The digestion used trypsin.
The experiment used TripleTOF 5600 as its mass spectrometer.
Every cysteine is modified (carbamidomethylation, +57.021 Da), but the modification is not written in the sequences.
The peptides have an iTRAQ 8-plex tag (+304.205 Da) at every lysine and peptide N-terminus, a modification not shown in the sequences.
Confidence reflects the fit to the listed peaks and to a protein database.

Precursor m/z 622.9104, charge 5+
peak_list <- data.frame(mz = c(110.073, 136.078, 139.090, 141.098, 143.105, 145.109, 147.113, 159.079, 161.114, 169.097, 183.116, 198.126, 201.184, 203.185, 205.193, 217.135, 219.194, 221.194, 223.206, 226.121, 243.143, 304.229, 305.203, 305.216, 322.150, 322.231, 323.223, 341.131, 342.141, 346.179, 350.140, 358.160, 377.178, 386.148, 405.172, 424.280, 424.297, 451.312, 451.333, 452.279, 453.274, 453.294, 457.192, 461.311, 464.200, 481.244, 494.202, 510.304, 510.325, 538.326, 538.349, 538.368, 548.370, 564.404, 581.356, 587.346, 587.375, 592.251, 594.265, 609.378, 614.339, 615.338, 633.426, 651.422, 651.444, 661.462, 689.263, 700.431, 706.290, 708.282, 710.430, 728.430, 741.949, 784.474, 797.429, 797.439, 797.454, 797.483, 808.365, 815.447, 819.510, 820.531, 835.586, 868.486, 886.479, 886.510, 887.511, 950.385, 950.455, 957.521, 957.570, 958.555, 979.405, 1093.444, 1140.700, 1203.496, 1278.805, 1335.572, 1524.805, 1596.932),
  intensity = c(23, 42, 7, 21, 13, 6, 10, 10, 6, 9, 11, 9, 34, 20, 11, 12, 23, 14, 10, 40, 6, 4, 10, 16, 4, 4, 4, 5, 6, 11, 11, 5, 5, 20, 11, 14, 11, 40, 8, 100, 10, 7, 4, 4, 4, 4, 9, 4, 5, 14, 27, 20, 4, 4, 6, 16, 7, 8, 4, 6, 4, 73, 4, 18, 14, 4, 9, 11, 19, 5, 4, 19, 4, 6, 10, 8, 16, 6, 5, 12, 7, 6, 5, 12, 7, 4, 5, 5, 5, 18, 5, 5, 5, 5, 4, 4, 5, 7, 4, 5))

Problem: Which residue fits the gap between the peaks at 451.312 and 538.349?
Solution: Between the peaks lies a gap of 87.037, matching serine (S), for which the residue mass is 87.032.

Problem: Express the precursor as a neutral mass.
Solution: The neutral mass is 3109.516 Da, from (m/z − 1.00728) × 5.

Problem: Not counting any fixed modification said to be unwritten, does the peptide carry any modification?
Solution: Nope.

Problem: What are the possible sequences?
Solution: FYLSAAPQCPFPDHNQNPALSK - secure

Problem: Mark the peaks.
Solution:
mz,ion
110.073,imm H
136.078,imm Y
386.148,int. PQC
424.280,a1
451.312,y1
452.279,b1
538.349,y2
587.346,a2
594.265,int. PFPDH
615.338,b2
633.426,y3-H2O
651.444,y3
700.431,a3
706.290,int. PDHNQN
710.430,b3-H2O
728.430,b3
797.454,b4-H2O
815.447,b4
819.510,y5
868.486,b5-H2O
886.510,b5
957.521,b6
1524.805,y11

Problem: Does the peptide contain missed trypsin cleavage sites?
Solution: No missed sites.

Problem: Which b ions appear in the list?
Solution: b1, b2, b3, b4, b5 and b6.

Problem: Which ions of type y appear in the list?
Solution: y1, y2, y3, y5 and y11.

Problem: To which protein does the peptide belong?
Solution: Acidic endochitinase (Ahy_A02g009836, A0A445EI68), residues 183 to 204; number of other genes with the same peptide: 1.